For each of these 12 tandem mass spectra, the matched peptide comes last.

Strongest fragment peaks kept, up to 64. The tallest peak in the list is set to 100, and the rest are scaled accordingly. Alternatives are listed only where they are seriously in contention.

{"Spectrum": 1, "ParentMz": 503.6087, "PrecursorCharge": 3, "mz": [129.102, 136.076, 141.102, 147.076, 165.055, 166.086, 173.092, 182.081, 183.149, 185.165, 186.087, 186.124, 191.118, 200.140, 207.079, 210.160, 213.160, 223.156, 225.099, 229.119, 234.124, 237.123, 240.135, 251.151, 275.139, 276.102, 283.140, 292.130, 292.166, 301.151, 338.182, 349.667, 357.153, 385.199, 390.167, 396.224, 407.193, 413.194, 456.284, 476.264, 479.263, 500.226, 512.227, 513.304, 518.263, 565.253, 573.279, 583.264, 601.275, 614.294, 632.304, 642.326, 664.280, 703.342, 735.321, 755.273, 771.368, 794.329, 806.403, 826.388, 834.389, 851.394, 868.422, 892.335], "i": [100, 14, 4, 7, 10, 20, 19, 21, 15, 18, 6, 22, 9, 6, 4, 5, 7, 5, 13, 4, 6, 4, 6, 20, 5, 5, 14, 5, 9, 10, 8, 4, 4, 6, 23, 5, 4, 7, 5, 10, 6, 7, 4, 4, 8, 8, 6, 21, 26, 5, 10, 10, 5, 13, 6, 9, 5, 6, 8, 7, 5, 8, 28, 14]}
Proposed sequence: KVIDGKPEYKNAF
Conf.: confident
Calculated mass: 1507.8035 Da; Bonds covered: 8 of 12; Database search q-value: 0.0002; From protein: Mitochondrial 2-oxoglutarate/malate carrier protein (misc-1, P90992); Species: Caenorhabditis elegans
What each peak is: 136.076 Y immonium | 166.086 y1 | 210.160 b2-H2O | 237.123 y2 | 240.135 y4^2 | 456.284 b4 | 479.263 y4 | 513.304 b5 | 518.263 y9-H2O^2 | 642.326 y5 | 771.368 y6 | 851.394 y7-NH3 | 868.422 y7

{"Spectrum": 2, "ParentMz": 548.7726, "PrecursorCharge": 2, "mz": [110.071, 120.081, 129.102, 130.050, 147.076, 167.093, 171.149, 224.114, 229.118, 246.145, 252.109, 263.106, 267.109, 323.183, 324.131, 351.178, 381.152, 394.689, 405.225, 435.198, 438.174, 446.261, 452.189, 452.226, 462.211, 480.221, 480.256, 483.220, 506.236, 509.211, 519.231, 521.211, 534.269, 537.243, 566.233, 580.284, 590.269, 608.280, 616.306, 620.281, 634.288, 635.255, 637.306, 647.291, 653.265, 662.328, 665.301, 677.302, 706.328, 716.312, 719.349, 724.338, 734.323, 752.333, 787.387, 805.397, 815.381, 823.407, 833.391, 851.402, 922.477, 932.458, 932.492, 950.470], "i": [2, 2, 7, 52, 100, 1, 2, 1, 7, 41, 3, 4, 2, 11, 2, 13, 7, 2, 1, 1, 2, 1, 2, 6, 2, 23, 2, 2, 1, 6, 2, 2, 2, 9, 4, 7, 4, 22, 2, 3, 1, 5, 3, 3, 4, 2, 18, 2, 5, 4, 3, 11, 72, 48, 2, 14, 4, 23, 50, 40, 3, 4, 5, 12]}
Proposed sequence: VGGHEGAGSVVQ
Conf.: confident
Calculated mass: 1095.5309 Da; Bonds covered: 8 of 11; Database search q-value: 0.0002; From protein: Alcohol dehydrogenase 1 (adh-1, Q17334); Species: Caenorhabditis elegans
What each peak is: 110.071 H immonium | 129.102 a2 | 130.050 y1-NH3 | 147.076 y1 | 229.118 y2-NH3 | 246.145 y2 | 252.109 int. GGH | 267.109 int. HE | 323.183 a4 | 324.131 int. GHE | 351.178 b4 | 381.152 int. GGHE | 452.226 a5 | 462.211 b5-H2O | 480.221 b5 | 519.231 b6-H2O | 537.243 b6 | 580.284 a7 | 590.269 b7-H2O | 608.280 b7 | 637.306 a8 | 647.291 b8-H2O | 665.301 b8 | 724.338 a9 | 734.323 b9-H2O | 752.333 b9 | 823.407 a10 | 833.391 b10-H2O | 851.402 b10 | 922.477 a11 | 932.458 b11-H2O | 950.470 b11

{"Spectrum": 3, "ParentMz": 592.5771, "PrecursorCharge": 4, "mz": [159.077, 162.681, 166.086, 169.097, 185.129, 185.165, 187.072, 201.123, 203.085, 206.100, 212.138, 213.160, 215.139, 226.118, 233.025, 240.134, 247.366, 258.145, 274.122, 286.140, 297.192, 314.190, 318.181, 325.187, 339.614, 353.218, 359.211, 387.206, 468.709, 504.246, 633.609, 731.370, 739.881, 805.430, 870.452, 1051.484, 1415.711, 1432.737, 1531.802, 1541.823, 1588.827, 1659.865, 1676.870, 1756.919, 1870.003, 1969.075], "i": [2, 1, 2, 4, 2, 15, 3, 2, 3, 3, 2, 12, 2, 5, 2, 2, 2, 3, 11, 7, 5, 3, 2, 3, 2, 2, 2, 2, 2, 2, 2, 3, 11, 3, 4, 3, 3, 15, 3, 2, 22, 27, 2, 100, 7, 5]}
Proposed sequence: ADVIVIPAGVPRKPGMTRDDLF
Conf.: confident
Calculated mass: 2366.2780 Da; Bonds covered: 11 of 21; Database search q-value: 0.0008; From protein: Malate dehydrogenase, mitochondrial (mdh-2, O02640); Species: Caenorhabditis elegans
What each peak is: 159.077 a2 | 166.086 y1 | 169.097 int. PA | 185.165 int. VI-CO | 187.072 b2 | 213.160 int. VI | 226.118 int. PAG | 258.145 a3 | 286.140 b3 | 325.187 int. PAGV | 870.452 y16-NH3^2 | 1051.484 y9 | 1415.711 y12-NH3 | 1432.737 y12 | 1531.802 y13 | 1588.827 y14 | 1659.865 y15 | 1756.919 y16 | 1870.003 y17 | 1969.075 y18

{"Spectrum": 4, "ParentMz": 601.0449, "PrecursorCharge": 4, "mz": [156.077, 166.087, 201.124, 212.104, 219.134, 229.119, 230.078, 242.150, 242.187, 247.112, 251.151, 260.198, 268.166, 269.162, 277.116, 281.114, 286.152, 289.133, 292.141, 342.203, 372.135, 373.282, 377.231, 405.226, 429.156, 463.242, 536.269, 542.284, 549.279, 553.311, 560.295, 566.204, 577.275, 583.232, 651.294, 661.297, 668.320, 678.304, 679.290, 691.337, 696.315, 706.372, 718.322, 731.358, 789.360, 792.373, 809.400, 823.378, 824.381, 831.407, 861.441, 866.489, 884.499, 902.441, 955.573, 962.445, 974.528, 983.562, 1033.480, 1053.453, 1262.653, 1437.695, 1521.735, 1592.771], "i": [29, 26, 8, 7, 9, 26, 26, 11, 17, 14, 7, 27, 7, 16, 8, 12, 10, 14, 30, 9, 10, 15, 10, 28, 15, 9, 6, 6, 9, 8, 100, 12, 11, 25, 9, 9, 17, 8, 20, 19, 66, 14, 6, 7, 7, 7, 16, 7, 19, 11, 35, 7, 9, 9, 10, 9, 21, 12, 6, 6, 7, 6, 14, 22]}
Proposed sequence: GPNC[Carbamidomethyl]PGIIASGDC[Carbamidomethyl]KIGIMPGHIH
Conf.: confident
Calculated mass: 2400.1501 Da; Bonds covered: 13 of 22; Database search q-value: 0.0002; From protein: Succinate--CoA ligase [ADP/GDP-forming] subunit alpha, mitochondrial (sucl-2, O02642); Species: Caenorhabditis elegans
What each peak is: 156.077 y1 | 212.104 int. PN | 242.187 int. KI | 251.151 y2-H2O | 268.166 int. PGI | 269.162 y2 | 289.133 int. C[Carbamidomethyl]K | 292.141 int. PGH | 372.135 int. PNC[Carbamidomethyl] | 405.226 int. PGHI | 429.156 b4 | 463.242 y4 | 560.295 y5 | 566.204 b6-NH3 | 583.232 b6 | 668.320 a7 | 678.304 b7-H2O | 679.290 b7-NH3 | 691.337 y6 | 696.315 b7 | 792.373 b8-NH3 | 809.400 b8 | 861.441 y8 | 974.528 y9 | 1262.653 y11 | 1521.735 y14 | 1592.771 y15

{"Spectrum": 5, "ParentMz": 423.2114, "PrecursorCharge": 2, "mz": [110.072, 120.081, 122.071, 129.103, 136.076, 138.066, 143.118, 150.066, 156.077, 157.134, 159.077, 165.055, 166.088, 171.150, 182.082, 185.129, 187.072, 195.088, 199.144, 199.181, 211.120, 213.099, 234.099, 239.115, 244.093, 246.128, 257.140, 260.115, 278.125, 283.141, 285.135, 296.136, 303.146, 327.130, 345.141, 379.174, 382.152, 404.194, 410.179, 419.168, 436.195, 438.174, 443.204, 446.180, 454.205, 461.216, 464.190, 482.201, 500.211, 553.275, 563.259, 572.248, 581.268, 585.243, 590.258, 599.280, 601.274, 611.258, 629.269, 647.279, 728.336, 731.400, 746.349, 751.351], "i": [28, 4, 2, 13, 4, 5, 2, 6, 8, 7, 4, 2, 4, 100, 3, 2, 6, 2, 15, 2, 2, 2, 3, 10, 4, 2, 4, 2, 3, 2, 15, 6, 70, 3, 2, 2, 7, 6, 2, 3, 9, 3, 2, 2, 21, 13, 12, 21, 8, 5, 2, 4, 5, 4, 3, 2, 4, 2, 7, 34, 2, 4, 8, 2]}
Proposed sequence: VVGEGTHF
Conf.: confident
Calculated mass: 844.4079 Da; Bonds covered: 7 of 7; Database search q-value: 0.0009; From protein: Mitochondrial prohibitin complex protein 1 (phb-1, Q9BKU4); Species: Caenorhabditis elegans
What each peak is: 110.072 H immonium | 120.081 F immonium | 159.077 int. GT | 166.088 y1 | 171.150 a2 | 187.072 int. GE | 199.144 b2 | 211.120 int. TH-CO | 239.115 int. TH | 244.093 int. GEG | 278.125 int. GTH-H2O | 285.135 y2-H2O | 296.136 int. GTH | 303.146 y2 | 345.141 int. GEGT | 404.194 y3 | 443.204 y4-H2O | 461.216 y4 | 572.248 y5-H2O | 590.258 y5 | 629.269 y6-H2O | 647.279 y6 | 728.336 y7-H2O | 746.349 y7

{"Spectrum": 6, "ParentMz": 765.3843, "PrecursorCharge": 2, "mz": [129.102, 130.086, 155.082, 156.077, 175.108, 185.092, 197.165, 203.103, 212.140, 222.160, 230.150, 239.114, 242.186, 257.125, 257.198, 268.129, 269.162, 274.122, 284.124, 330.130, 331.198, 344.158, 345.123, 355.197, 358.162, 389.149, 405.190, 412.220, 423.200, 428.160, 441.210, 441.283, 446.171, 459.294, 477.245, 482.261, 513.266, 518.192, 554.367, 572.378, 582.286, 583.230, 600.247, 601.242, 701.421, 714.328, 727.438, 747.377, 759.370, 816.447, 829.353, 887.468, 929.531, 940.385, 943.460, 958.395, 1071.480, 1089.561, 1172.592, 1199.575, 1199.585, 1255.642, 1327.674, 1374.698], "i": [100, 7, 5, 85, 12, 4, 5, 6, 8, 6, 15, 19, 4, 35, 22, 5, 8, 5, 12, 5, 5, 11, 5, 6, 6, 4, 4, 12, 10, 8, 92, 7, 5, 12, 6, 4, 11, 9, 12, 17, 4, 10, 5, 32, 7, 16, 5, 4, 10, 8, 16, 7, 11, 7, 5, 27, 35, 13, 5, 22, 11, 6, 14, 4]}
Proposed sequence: TTKKLEDIC[Carbamidomethyl]PSTH
Conf.: confident
Calculated mass: 1528.7555 Da; Bonds covered: 11 of 12; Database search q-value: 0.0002; From protein: Eukaryotic translation initiation factor 5A-1 (iff-1, P34563); Species: Caenorhabditis elegans
What each peak is: 156.077 y1 | 175.108 a2 | 185.092 b2-H2O | 203.103 b2 | 212.140 int. TK-H2O | 230.150 int. TK | 239.114 y2-H2O | 242.186 int. KL | 257.125 y2 | 257.198 int. KK | 274.122 int. IC[Carbamidomethyl] | 331.198 b3 | 344.158 y3 | 345.123 int. C[Carbamidomethyl]PS | 358.162 int. LED | 389.149 int. DIC[Carbamidomethyl] | 423.200 y4-H2O | 441.210 y4 | 441.283 b4-H2O | 446.171 int. C[Carbamidomethyl]PST | 459.294 b4 | 518.192 int. EDIC[Carbamidomethyl] | 554.367 b5-H2O | 572.378 b5 | 583.230 y5-H2O | 601.242 y5 | 701.421 b6 | 714.328 y6 | 816.447 b7 | 829.353 y7 | 929.531 b8 | 940.385 y8-H2O | 958.395 y8 | 1071.480 y9 | 1089.561 b9 | 1199.575 y10 | 1255.642 b11-H2O | 1327.674 y11 | 1374.698 b12

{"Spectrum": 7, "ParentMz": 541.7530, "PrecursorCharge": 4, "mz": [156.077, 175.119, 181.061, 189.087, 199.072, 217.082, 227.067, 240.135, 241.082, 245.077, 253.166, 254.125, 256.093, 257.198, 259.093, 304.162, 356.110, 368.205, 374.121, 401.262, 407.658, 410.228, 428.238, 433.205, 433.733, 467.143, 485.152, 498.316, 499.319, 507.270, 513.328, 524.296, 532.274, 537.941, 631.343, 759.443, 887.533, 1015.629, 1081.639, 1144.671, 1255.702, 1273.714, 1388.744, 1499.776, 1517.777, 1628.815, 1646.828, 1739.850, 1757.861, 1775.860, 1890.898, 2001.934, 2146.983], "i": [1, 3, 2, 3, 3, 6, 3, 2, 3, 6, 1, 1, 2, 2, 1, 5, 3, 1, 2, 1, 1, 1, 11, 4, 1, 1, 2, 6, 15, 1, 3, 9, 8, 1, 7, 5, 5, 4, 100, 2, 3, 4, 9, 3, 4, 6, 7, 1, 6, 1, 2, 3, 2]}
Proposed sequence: GSEDEEEDEEKKKVVEER
Conf.: confident
Calculated mass: 2162.9815 Da; Bonds covered: 15 of 17; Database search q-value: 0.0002; From protein: Probable elongation factor 1-beta/1-delta 2 (eef-1B.2, Q9U2H9); Species: Caenorhabditis elegans
What each peak is: 175.119 y1 | 256.093 b3-H2O | 304.162 y2 | 356.110 int. EDE-H2O | 374.121 int. EDE | 433.205 y3 | 532.274 y4 | 631.343 y5 | 759.443 y6 | 887.533 y7 | 1015.629 y8 | 1144.671 y9 | 1255.702 y10-H2O | 1273.714 y10 | 1388.744 y11 | 1499.776 y12-H2O | 1517.777 y12 | 1628.815 y13-H2O | 1646.828 y13 | 1757.861 y14-H2O | 1775.860 y14 | 1890.898 y15 | 2001.934 y16-H2O

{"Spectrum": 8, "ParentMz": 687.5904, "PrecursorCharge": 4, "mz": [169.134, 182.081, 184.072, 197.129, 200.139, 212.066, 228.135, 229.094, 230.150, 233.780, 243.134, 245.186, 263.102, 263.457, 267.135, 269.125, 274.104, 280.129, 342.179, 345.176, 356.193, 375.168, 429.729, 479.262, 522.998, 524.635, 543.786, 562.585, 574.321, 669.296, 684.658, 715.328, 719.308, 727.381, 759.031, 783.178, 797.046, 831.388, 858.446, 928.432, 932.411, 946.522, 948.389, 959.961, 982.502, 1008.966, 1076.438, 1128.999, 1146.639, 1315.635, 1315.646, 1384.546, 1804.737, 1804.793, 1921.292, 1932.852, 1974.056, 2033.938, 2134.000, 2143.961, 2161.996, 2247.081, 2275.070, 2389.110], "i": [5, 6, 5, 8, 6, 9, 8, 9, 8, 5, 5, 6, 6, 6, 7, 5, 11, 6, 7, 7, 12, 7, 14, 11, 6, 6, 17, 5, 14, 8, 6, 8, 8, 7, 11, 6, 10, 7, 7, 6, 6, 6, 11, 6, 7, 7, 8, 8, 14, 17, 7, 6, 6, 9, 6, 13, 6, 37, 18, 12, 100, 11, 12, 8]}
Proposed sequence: TKKTN[Deamidated]HFVEGGDFGNREDQINNLL
Conf.: fairly confident
Calculated mass: 2746.3311 Da; Bonds covered: 13 of 23; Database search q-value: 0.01; From protein: Large ribosomal subunit protein uL30 (rpl-7, O01802); Species: Caenorhabditis elegans
What each peak is: 200.139 int. IN-CO | 228.135 int. IN | 229.094 int. NN | 230.150 b2 | 245.186 y2 | 263.102 int. DF | 342.179 int. INN | 345.176 int. KTN[Deamidated] | 356.193 b6^2 | 429.729 b7^2 | 479.262 b8^2 | 543.786 b9^2 | 574.321 b5 | 759.031 b20^3 | 797.046 b21^3 | 858.446 b7 | 959.961 b17^2 | 1008.966 b18-NH3^2 | 1315.635 b12 | 2033.938 b18 | 2134.000 a19 | 2143.961 b19-H2O | 2161.996 b19 | 2247.081 a20 | 2275.070 b20 | 2389.110 b21

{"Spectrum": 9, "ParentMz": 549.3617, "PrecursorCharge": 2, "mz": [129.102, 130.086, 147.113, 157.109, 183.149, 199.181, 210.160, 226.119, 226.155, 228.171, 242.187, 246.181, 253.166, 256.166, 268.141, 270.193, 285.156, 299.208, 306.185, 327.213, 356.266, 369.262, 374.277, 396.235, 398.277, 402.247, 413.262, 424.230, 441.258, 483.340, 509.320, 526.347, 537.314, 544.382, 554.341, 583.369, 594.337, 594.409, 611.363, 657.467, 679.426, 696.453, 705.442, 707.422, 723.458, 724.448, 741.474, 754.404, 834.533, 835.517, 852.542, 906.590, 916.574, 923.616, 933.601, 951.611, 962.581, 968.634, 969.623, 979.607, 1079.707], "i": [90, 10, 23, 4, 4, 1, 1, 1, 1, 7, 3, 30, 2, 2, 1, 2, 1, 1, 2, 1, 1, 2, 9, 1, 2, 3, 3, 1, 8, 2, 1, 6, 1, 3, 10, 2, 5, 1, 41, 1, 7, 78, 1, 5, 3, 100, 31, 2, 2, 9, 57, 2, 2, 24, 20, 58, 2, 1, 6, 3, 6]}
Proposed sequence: RQGVIGIKVK
Conf.: confident
Calculated mass: 1096.7081 Da; Bonds covered: 6 of 9; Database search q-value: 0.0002; From protein: Small ribosomal subunit protein uS3 (rps-3, P48152); Species: Caenorhabditis elegans
What each peak is: 129.102 y1-H2O | 130.086 y1-NH3 | 147.113 y1 | 228.171 y2-H2O | 242.187 int. IK | 246.181 y2 | 268.141 b2-NH3 | 285.156 int. QGV | 299.208 int. GIK | 306.185 b6^2 | 356.266 y3-H2O | 374.277 y3 | 398.277 int. GIKV | 413.262 a4 | 424.230 b4-NH3 | 441.258 b4 | 526.347 a5 | 537.314 b5-NH3 | 544.382 y5 | 554.341 b5 | 583.369 a6 | 594.337 b6-NH3 | 611.363 b6 | 657.467 y6 | 696.453 a7 | 707.422 b7-NH3 | 724.448 b7 | 834.533 b8-H2O | 835.517 b8-NH3 | 852.542 b8 | 923.616 a9 | 933.601 b9-H2O | 951.611 b9

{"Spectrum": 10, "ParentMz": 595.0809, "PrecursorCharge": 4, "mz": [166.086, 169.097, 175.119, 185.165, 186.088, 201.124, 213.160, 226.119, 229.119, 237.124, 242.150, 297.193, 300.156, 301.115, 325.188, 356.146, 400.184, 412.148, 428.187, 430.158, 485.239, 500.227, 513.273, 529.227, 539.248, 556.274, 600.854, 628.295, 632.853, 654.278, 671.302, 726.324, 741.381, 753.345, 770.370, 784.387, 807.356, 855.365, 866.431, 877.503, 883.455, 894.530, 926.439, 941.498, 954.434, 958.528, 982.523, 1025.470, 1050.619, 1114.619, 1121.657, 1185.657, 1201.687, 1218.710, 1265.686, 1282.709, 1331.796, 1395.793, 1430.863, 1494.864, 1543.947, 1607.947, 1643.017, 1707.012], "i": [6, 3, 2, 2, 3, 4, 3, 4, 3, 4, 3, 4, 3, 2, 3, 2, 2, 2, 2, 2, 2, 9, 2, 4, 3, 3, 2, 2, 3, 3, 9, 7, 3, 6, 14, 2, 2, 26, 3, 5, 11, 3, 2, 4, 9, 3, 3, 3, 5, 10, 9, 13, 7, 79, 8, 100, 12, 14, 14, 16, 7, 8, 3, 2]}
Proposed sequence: AAVENADVIVIPAGVPRKPGM[Oxidation]TR
Conf.: confident
Calculated mass: 2376.2947 Da; Bonds covered: 12 of 22; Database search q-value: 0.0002; From protein: Malate dehydrogenase, mitochondrial (mdh-2, O02640); Species: Caenorhabditis elegans
What each peak is: 169.097 int. PA | 175.119 y1 | 185.165 int. VI-CO | 186.088 int. NA | 201.124 int. VE-CO | 213.160 int. VI | 226.119 int. PAG | 229.119 int. VE | 242.150 b3 | 300.156 int. AVE | 301.115 int. NAD | 325.188 int. PAGV | 400.184 int. NADV | 430.158 int. ENAD | 485.239 b5 | 539.248 b6-NH3 | 556.274 b6 | 632.853 y12-H2O^2 | 654.278 b7-NH3 | 671.302 b7 | 753.345 b8-NH3 | 770.370 b8 | 866.431 b9-NH3 | 883.455 b9 | 894.530 y8-CH4SO | 941.498 y8-NH3 | 958.528 y8 | 982.523 b10 | 1050.619 y10-CH4SO | 1114.619 y10 | 1121.657 y11-CH4SO | 1185.657 y11 | 1218.710 y12-CH4SO | 1265.686 y12-NH3 | 1282.709 y12 | 1331.796 y13-CH4SO | 1395.793 y13 | 1430.863 y14-CH4SO | 1494.864 y14 | 1543.947 y15-CH4SO | 1607.947 y15 | 1643.017 y16-CH4SO | 1707.012 y16

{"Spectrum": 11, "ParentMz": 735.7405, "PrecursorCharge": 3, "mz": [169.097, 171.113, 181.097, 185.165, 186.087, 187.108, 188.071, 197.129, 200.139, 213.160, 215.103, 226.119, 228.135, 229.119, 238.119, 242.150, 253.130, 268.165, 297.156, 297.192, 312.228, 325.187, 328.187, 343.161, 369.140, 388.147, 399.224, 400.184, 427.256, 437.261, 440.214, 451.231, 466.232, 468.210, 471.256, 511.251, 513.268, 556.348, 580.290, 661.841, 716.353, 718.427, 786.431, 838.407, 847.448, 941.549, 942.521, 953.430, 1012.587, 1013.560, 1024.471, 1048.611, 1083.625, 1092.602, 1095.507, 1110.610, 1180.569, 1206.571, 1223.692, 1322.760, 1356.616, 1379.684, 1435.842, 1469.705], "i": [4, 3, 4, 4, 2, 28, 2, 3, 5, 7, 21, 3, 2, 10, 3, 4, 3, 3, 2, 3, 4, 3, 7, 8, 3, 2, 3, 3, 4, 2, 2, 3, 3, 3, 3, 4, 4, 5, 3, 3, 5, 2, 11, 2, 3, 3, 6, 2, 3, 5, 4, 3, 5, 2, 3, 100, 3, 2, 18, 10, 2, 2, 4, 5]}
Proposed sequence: AAVENADVIVIPAGVPRKPGMT
Conf.: fairly confident
Calculated mass: 2204.1987 Da; Bonds covered: 8 of 21; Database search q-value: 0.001; From protein: Malate dehydrogenase, mitochondrial (mdh-2, O02640); Species: Caenorhabditis elegans
What each peak is: 169.097 int. PA | 171.113 int. AV | 185.165 int. VI-CO | 186.087 int. NA | 187.108 int. DV-CO | 197.129 int. VP | 213.160 int. VI | 215.103 int. DV | 226.119 int. PAG | 228.135 int. AGV | 229.119 int. VE | 242.150 b3 | 312.228 int. VIV | 325.187 int. PAGV | 328.187 int. DVI | 343.161 int. VEN | 399.224 int. ADVI | 400.184 int. NADV | 427.256 int. DVIV | 468.210 b5-NH3 | 718.427 y14^2 | 786.431 y7 | 942.521 y9 | 1013.560 y10 | 1092.602 y11-H2O | 1110.610 y11 | 1223.692 y12 | 1322.760 y13 | 1435.842 y14

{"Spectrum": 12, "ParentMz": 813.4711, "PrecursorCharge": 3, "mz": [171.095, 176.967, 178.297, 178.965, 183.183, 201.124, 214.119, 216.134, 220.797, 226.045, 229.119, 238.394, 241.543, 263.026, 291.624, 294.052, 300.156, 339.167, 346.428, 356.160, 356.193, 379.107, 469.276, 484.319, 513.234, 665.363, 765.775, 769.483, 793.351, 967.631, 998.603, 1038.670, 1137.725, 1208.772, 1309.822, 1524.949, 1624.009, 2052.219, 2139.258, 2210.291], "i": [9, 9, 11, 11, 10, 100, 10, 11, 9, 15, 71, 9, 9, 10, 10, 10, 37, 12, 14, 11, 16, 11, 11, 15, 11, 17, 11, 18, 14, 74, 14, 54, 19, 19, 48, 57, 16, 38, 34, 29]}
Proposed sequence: DLASGGTAAAVSKTAVAPIERVKLL
Conf.: fairly confident
Calculated mass: 2437.3904 Da; Bonds covered: 9 of 24; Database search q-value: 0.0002
What each peak is: 201.124 a2 | 214.119 int. AAA | 216.134 int. SK | 229.119 b2 | 300.156 b3 | 484.319 y8^2 | 967.631 y8 | 1038.670 y9 | 1208.772 y11 | 1309.822 y12 | 1524.949 y14 | 1624.009 y15 | 2052.219 y21 | 2139.258 y22 | 2210.291 y23

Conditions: The sample originates from Caenorhabditis elegans. Proteolytic enzyme: chymotrypsin.